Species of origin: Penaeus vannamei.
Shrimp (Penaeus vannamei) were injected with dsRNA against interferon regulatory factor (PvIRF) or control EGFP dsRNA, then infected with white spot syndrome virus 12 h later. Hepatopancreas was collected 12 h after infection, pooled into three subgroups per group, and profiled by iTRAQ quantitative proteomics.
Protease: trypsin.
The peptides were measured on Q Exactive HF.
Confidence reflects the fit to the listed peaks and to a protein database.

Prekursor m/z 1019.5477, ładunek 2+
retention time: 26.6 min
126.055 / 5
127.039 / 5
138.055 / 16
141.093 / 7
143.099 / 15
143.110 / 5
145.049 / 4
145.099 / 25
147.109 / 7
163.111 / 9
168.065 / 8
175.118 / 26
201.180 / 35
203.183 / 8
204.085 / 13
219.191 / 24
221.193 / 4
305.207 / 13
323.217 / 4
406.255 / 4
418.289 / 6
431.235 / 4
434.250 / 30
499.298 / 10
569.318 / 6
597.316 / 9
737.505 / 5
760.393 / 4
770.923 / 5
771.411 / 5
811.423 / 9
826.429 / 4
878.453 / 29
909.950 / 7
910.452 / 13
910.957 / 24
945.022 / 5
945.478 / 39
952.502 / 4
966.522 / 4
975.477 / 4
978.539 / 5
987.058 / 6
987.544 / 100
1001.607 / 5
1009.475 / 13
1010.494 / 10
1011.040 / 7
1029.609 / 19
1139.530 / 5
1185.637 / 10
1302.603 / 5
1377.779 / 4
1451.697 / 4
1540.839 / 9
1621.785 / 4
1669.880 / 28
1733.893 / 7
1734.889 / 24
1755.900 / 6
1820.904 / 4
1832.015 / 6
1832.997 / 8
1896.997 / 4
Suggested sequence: [+304.2054]-EYK[+304.2054]PGYEM[+15.9949]LQR
Reliability: 25%
Lower-ranked matches: [+304.2054]-EYK[+304.2054]P[+15.9949]GYEMLQR (20%)
The fragments leave the site open.
Explained peaks, assuming the first: y1 175.118, a1 406.255, b1 434.250, y4-CH4SO 499.298, a2 569.318, b2 597.316, y8-CH4SO 945.478, precursor-CH4SO²⁺ 987.544, a3 1001.607, y8 1009.475, precursor-NH3²⁺ 1011.040, b3 1029.609, y9-CH4SO 1377.779, y10-CH4SO 1540.839